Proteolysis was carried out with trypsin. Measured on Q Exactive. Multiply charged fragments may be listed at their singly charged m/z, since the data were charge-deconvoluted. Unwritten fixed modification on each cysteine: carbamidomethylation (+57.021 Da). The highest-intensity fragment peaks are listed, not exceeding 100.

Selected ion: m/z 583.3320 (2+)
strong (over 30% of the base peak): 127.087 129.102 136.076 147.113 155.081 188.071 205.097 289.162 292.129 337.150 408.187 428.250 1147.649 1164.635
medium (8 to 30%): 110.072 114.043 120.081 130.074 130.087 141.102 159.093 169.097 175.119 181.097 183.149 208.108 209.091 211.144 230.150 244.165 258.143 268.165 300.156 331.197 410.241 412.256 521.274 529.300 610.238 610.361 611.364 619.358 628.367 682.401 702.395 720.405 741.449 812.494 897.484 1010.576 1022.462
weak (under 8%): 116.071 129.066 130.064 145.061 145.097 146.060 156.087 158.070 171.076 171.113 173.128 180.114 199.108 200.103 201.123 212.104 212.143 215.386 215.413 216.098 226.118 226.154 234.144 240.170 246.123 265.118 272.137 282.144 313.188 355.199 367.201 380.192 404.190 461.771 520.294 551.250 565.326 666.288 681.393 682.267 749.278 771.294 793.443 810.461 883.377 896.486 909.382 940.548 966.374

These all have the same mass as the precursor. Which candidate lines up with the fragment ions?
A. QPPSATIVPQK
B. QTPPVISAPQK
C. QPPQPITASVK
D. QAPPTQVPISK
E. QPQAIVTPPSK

It is E, QPQAIVTPPSK.

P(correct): 99%
Assignments:
| m/z | ion |
|---|---|
| 147.113 | y1 |
| 234.144 | y2 |
| 331.197 | y3 |
| 428.250 | y4 |
| 529.300 | y5 |
| 628.367 | y6 |
| 741.449 | y7 |
| 812.494 | y8 |
| 940.548 | y9 |
| 226.118 | b2 |
| 129.102 | y1-H2O |
| 130.087 | y1-NH3 |
| 313.188 | y3-H2O |
| 410.241 | y4-H2O |
| 610.361 | y6-H2O |
| 461.771 | y9-H2O 2+ |
| 208.108 | b2-H2O |
| 209.091 | b2-NH3 |
| 337.150 | b3-NH3 |
| 408.187 | b4-NH3 |
| 520.294 | b5-H2O |
| 521.274 | b5-NH3 |
| 619.358 | b6-H2O |
| 720.405 | b7-H2O |
| 282.144 | internal PPS |
| 412.256 | internal QAIV |